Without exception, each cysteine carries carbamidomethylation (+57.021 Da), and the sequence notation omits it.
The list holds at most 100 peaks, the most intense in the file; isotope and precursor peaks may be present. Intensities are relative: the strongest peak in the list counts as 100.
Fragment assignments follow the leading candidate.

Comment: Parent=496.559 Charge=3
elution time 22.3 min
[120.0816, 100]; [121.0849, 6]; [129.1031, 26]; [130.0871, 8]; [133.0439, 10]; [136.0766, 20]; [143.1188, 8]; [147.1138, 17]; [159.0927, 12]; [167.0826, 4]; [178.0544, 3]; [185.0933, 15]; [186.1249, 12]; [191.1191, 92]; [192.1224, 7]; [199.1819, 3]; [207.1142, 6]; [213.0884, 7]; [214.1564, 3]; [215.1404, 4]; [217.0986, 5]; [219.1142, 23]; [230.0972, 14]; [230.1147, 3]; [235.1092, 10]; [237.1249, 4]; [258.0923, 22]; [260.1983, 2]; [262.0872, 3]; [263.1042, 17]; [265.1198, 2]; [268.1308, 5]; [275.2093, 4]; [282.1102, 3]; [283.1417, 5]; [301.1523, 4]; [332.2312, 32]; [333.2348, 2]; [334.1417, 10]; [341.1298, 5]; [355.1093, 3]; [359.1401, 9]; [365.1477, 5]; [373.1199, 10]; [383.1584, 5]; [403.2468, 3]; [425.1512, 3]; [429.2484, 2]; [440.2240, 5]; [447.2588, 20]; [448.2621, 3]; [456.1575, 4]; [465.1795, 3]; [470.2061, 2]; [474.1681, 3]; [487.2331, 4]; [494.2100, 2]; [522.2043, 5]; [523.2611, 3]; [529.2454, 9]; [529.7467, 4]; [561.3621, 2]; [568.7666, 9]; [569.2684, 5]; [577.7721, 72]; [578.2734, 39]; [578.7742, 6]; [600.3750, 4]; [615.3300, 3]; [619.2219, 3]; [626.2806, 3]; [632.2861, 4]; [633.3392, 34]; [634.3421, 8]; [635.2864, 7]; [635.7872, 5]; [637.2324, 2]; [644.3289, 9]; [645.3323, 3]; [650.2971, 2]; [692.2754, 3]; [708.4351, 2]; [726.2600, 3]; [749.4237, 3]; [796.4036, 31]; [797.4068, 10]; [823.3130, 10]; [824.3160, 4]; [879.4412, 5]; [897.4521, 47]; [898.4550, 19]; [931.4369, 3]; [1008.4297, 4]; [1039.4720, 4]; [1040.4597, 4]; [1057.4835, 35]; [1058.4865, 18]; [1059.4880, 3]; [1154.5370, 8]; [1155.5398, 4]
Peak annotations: 147.11 y1 +K, 275.21 y2 +K, 332.23 y3 +G, 447.26 y4 +D, 633.34 y5 +W, 796.40 y6 +Y, 897.45 y7 +T, 1057.48 y8 +C, 529.25 y8(2+), 1154.54 y9 +P, 577.77 y9(2+), 635.29 y10(2+) +D, 219.11 b2 +AF, 334.14 b3 +D, 692.28 b6 +PCT, 129.10 y1-18, 130.09 y1-17, 429.25 y4-18, 615.33 y5-18, 879.44 y7-18, 440.22 y7-18(2+), 1039.47 y8-18, 1040.46 y8-17, 568.77 y9-18(2+), 626.28 y10-18(2+), 191.12 a2, 185.09 internal DP-28, 186.12 internal GK, 213.09 internal DP, 230.10 internal PC-28, 235.11 internal FD-28, 237.12 internal TY-28, 258.09 internal PC, 262.09 internal CT, 263.10 internal FD, 265.12 internal TY, 301.15 internal DGK, 341.13 internal PCT-18, 359.14 internal PCT, 373.12 internal DPC, 425.15 internal CTY, 465.18 internal YWD, 474.17 internal DPCT, 487.23 internal WDGK, 522.20 internal PCTY, 823.31 internal PCTYWD, 120.08 imm. F, 133.04 imm. C(cam), 136.08 imm. Y, 159.09 imm. W, 121.08 imm. F iso1, 192.12 a2 iso1, 333.23 y3 iso1, 448.26 y4 iso1, 529.75 y8(2+) iso1, 569.27 y9-18(2+) iso1, 578.27 y9(2+) iso1, 578.77 y9(2+) iso2, 634.34 y5 iso1, 635.79 y10(2+) iso1, 797.41 y6 iso1, 824.32 internal PCTYWD iso1, 898.46 y7 iso1, 1058.49 y8 iso1, 1059.49 y8 iso2, 1155.54 y9 iso1
What it could be:
* AFDPCTYWDGKK	99%
Modifications: only the fixed ones
Explained intensity: 88%
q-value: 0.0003
Source protein: Hydrazine synthase subunit alpha (kuste2861, Q1Q0T2)
Position in protein: 106-117
Taxon: Kuenenia stuttgartiensis
Precursor neutral mass: 1486.655 Da
Order taken from the database: A1-F2

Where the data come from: The material is from Candidatus Kuenenia stuttgartensis. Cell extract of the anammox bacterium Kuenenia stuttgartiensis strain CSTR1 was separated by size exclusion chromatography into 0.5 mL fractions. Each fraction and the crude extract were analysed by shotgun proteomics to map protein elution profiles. Sample conditions: run type: fraction series; strain: CSTR1; material: cell extract; extract: size exclusion fraction F17 (0.5 mL); fraction: F17. The protein sample was treated with trypsin for digestion. Spectra were recorded on Orbitrap Fusion using HCD fragmentation.